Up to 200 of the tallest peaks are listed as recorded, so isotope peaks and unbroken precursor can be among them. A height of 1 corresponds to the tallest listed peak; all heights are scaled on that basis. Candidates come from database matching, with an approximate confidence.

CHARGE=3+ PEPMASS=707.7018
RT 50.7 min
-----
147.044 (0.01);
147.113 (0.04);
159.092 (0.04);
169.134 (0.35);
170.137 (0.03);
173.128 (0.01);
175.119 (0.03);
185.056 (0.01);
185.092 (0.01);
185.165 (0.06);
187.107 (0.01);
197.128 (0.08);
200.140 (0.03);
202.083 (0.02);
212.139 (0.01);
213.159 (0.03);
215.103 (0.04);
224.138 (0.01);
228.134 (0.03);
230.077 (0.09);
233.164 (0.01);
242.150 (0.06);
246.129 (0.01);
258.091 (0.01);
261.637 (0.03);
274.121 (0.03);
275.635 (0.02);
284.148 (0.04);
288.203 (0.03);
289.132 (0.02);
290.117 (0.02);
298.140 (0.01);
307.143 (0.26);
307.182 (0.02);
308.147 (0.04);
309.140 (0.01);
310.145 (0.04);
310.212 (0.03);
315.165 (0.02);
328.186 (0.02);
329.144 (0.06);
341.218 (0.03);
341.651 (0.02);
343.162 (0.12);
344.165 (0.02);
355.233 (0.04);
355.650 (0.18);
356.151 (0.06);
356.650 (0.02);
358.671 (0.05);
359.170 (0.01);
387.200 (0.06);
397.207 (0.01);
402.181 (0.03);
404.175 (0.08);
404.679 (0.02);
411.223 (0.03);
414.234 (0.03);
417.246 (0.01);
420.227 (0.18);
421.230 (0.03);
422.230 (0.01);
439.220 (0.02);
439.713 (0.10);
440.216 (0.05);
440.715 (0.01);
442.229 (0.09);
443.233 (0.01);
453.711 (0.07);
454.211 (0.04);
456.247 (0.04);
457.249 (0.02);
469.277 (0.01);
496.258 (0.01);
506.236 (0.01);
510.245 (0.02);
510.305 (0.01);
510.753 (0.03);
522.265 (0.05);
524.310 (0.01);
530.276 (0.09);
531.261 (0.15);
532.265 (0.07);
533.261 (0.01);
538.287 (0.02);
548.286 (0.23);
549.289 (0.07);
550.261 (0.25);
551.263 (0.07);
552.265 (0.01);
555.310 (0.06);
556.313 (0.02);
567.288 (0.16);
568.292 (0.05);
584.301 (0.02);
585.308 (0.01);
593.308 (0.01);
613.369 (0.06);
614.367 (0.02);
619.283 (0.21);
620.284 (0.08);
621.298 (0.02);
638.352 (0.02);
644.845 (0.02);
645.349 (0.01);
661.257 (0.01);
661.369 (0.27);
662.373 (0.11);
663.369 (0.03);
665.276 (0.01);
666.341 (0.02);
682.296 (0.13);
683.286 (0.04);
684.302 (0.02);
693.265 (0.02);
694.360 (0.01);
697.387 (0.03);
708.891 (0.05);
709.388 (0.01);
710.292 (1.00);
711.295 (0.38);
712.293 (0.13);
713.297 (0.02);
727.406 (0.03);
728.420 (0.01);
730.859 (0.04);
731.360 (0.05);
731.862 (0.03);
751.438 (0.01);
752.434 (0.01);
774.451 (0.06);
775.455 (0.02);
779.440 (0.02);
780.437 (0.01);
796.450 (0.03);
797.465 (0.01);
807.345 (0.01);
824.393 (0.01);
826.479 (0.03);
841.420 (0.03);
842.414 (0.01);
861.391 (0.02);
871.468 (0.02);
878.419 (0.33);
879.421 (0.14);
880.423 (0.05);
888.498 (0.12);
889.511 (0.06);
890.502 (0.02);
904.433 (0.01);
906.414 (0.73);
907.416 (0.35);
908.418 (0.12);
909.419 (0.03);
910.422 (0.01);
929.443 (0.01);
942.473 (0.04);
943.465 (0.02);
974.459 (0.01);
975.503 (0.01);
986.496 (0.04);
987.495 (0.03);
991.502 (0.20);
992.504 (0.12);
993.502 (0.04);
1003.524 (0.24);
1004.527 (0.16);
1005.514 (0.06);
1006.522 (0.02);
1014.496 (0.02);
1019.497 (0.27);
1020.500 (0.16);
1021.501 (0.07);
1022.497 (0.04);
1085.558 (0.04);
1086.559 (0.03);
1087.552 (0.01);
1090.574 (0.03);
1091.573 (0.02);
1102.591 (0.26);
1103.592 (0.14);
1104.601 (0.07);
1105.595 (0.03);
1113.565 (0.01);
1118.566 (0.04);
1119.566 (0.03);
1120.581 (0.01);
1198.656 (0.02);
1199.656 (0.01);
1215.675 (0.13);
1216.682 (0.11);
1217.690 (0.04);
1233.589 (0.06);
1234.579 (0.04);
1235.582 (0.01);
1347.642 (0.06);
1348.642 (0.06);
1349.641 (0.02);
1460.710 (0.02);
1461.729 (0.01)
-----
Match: RETYC(+57.02)PVIVDNLIQLC(+57.02)K
Certainty: 0.99
Calculated mass: 2120.0758 Da; Matched intensity: 81%; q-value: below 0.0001; Source protein: Large ribosomal subunit protein mL37 (MRPL37, Q9BZE1); Protein's organism: Homo sapiens
Matched peaks: 147.113: y1 | 169.134: internal-PV-CO | 170.137: internal-PV-CO M+1 | 185.165: internal-VI-CO | 187.107: internal-VD-CO | 197.128: internal-PV | 200.140: internal-NL-CO | 202.083: internal-DN-CO | 213.159: internal-VI | 215.103: internal-VD | 228.134: internal-NL | 230.077: internal-DN | 242.150: internal-IQ | 246.129: internal-LC(+57.02)-CO | 258.091: internal-C(+57.02)P | 274.121: internal-LC(+57.02) | 275.635: b4 2+ | 289.132: y2-H2O | 290.117: y2-NH3 | 307.143: y2 | 308.147: y2 M+1 | 310.212: internal-PVI | 328.186: internal-IVD | 329.144: internal-VDN | 341.218: internal-NLI | 343.162: internal-DNL | 344.165: internal-DNL M+1 | 355.233: internal-LIQ | 355.650: b5 2+ | 356.151: b5 2+ M+1 | 356.650: b5 2+ M+2 | 387.200: b3 | 402.181: internal-QLC(+57.02) | 404.175: b6 2+ | 404.679: b6 2+ M+1 | 420.227: y3 | 421.230: y3 M+1 | 422.230: y3 M+2 | 442.229: internal-IVDN | 443.233: internal-IVDN M+1 | 453.711: b7 2+ | 454.211: b7 2+ M+1 | 456.247: internal-DNLI | 457.249: internal-DNLI M+1 | 469.277: internal-NLIQ | 522.265: a4 | 524.310: internal-PVIVD | 530.276: y4-H2O | 531.261: y4-NH3 | 532.265: y4-NH3 M+1 | 548.286: y4 | 549.289: y4 M+1 | 550.261: b4 | 551.263: b4 M+1 | 552.265: b4 M+2 | 638.352: internal-PVIVDN | 661.369: y5 | 662.373: y5 M+1 | 682.296: a5 | 693.265: b5-NH3 | 710.292: b5 | 711.295: b5 M+1 | 712.293: b5 M+2 | 713.297: b5 M+3 | 730.859: b12 2+ | 731.360: b12 2+ M+1 | 731.862: b12 2+ M+2 | 774.451: y6 | 775.455: y6 M+1 | 807.345: b6 | 871.468: y7-NH3 | 878.419: a7 | 879.421: a7 M+1 | 880.423: a7 M+2 | 888.498: y7 | 906.414: b7 | 907.416: b7 M+1 | 908.418: b7 M+2 | 909.419: b7 M+3 | 986.496: y8-NH3 | 987.495: y8-NH3 M+1 | 991.502: a8 | 992.504: a8 M+1 | 993.502: a8 M+2 | 1003.524: y8 | 1004.527: y8 M+1 | 1019.497: b8 | 1020.500: b8 M+1 | 1021.501: b8 M+2 | 1022.497: b8 M+3 | 1085.558: y9-NH3 | 1086.559: y9-NH3 M+1 | 1090.574: a9 | 1091.573: a9 M+1 | 1102.591: y9 | 1103.592: y9 M+1 | 1104.601: y9 M+2 | 1105.595: y9 M+3 | 1118.566: b9 | 1119.566: b9 M+1 | 1198.656: y10-NH3 | 1199.656: y10-NH3 M+1 | 1215.675: y10 | 1216.682: y10 M+1 | 1217.690: y10 M+2 | 1233.589: b10 | 1347.642: b11 | 1348.642: b11 M+1 | 1349.641: b11 M+2 | 1460.710: b12

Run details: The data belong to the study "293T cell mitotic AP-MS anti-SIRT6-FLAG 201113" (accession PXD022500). Sample species: Homo sapiens. The sample: strain: HEK293T; material: cells; treatment: paclitaxel (mitotic arrest); time: mitosis; medium: DMEM with 10% fetal bovine serum; extract: anti-FLAG immunoprecipitation, in-gel digest. Proteolysis was carried out with trypsin. How were the spectra acquired? On Q Exactive HF, using HCD.